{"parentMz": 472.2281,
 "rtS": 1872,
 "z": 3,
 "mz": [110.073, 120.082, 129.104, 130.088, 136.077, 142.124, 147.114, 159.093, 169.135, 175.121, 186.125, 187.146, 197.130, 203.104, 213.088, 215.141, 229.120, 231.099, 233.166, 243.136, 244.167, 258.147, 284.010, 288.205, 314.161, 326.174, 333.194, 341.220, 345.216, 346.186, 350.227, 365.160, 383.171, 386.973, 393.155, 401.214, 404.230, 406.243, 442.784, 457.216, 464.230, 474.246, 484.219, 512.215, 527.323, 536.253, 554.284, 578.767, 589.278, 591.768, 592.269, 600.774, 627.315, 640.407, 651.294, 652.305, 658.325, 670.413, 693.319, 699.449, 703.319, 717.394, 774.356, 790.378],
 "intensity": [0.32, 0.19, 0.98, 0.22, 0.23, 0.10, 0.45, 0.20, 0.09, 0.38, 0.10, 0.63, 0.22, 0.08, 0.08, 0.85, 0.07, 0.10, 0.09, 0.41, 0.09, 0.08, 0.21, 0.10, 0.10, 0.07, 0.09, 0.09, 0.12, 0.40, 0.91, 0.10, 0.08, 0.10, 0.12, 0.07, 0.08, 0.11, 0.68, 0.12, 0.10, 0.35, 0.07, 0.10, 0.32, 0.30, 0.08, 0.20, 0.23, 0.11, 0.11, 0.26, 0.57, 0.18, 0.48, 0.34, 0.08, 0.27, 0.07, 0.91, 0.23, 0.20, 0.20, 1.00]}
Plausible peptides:
1) LTESGHPSSDAWK - 99%
Modifications: none
Precursor error: +7.1 ppm
Neutral mass: 1413.662 Da
Assignments:
110.073 imm(H)
129.104 y_1-H2O
130.088 y_1-NH3
147.114 y_1
159.093 imm(W)
187.146 a_2
197.130 b_2-H2O
215.141 b_2
326.174 b_3-H2O
333.194 y_2
404.230 y_3
464.230 y_8(2+)
484.219 y_9-NH3(2+)
536.253 y_10(2+)
591.768 y_11-H2O(2+)
592.269 y_11-NH3(2+)
600.774 y_11(2+)
651.294 y_12(2+)
693.319 y_6
790.378 y_7

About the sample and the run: The material is from Homo sapiens. Proteolysis was carried out with trypsin. Peptide fragmentation: HCD.